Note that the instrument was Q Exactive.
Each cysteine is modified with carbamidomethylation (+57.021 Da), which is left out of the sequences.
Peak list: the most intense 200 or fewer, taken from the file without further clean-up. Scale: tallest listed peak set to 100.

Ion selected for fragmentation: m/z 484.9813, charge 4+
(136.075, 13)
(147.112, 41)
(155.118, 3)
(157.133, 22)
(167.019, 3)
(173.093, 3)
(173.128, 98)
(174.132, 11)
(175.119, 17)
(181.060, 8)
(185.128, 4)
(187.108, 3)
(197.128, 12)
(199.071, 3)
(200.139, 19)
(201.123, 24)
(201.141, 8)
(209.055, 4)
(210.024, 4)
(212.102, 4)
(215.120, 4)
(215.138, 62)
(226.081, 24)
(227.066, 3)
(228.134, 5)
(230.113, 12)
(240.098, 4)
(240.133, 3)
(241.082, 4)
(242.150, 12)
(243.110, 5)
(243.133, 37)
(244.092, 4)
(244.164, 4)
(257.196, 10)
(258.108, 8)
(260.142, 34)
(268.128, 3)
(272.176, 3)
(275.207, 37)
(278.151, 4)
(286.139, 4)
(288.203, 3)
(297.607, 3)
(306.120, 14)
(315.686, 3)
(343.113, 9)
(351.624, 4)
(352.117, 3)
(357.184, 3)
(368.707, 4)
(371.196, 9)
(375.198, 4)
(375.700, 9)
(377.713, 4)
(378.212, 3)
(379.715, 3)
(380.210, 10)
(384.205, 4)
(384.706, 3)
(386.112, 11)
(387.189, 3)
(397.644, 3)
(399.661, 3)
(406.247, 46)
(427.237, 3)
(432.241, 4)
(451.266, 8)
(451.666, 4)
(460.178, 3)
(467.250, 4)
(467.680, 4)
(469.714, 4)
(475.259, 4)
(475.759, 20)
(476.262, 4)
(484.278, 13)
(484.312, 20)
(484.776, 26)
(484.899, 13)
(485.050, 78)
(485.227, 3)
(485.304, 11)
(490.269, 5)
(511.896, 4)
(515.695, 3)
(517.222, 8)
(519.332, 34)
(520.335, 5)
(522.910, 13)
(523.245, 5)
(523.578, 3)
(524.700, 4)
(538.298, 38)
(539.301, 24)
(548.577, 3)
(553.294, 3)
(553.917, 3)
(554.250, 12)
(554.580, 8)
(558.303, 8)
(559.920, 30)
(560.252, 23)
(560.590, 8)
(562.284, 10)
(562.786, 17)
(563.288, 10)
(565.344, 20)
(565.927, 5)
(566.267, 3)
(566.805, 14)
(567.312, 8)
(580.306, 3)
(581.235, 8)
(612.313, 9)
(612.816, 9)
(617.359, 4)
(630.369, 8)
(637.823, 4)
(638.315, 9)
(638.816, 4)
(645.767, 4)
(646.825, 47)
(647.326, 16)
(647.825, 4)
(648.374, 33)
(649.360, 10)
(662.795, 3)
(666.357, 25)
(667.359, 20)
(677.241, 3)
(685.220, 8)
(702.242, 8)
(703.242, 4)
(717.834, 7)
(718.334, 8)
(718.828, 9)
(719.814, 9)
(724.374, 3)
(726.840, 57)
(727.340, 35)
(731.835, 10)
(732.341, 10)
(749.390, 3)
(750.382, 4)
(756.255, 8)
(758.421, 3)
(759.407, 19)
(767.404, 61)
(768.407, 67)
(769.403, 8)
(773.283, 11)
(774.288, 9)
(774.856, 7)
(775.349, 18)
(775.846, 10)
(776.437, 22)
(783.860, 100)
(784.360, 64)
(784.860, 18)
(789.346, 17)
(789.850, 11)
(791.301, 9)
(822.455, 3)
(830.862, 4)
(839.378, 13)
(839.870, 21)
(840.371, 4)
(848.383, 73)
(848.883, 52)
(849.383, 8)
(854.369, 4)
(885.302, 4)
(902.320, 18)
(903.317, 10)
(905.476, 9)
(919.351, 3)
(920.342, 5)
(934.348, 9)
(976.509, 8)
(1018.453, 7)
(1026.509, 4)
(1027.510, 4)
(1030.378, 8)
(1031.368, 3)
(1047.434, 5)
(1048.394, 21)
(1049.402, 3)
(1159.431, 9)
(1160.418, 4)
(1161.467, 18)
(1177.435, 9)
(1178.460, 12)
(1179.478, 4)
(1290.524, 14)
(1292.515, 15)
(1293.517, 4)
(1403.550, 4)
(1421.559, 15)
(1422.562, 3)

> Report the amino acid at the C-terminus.
That is lysine (K).

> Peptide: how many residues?
Peptide length = 16 residues.

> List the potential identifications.
GAIENCCRAEQEIMKK, confident, 99%

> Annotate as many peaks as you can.
| m/z | ion |
|---|---|
| 147.112 | y1 |
| 275.207 | y2 |
| 406.247 | y3 |
| 519.332 | y4 |
| 648.374 | y5 |
| 776.437 | y6 |
| 905.476 | y7 |
| 976.509 | y8 |
| 566.805 | y9++ |
| 646.825 | y10++ |
| 726.840 | y11++ |
| 783.860 | y12++ |
| 522.910 | y12+++ |
| 848.383 | y13++ |
| 565.927 | y13+++ |
| 242.150 | b3 |
| 371.196 | b4 |
| 1161.467 | b10 |
| 257.196 | y2-H2O |
| 630.369 | y5-H2O |
| 315.686 | y5-H2O++ |
| 758.421 | y6-H2O |
| 759.407 | y6-NH3 |
| 379.715 | y6-H2O++ |
| 380.210 | y6-NH3++ |
| 637.823 | y10-H2O++ |
| 638.315 | y10-NH3++ |
| 717.834 | y11-H2O++ |
| 774.856 | y12-H2O++ |
| 775.349 | y12-NH3++ |
| 839.378 | y13-H2O++ |
| 839.870 | y13-NH3++ |
| 357.184 | internal RAE |
| 517.222 | internal CRAE |
| 520.335 | y4 M+1 |
| 523.245 | y12+++ M+1 |
| 523.578 | y12+++ M+2 |
| 566.267 | y13+++ M+1 |
| 567.312 | y9++ M+1 |
| 638.816 | y10-NH3++ M+1 |
| 647.326 | y10++ M+1 |
| 647.825 | y10++ M+2 |
| 718.334 | y11-H2O++ M+1 |
| 718.828 | y11-H2O++ M+2 |
| 727.340 | y11++ M+1 |
| 775.846 | y12-NH3++ M+1 |
| 784.360 | y12++ M+1 |
| 784.860 | y12++ M+2 |
| 840.371 | y13-NH3++ M+1 |
| 848.883 | y13++ M+1 |
| 849.383 | y13++ M+2 |

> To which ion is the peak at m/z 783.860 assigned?
m/z 783.860 is labelled y12++, which refers to the last 12 residues (NCCRAEQEIMKK), charge 2+.

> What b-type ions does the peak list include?
b3, b4 and b10.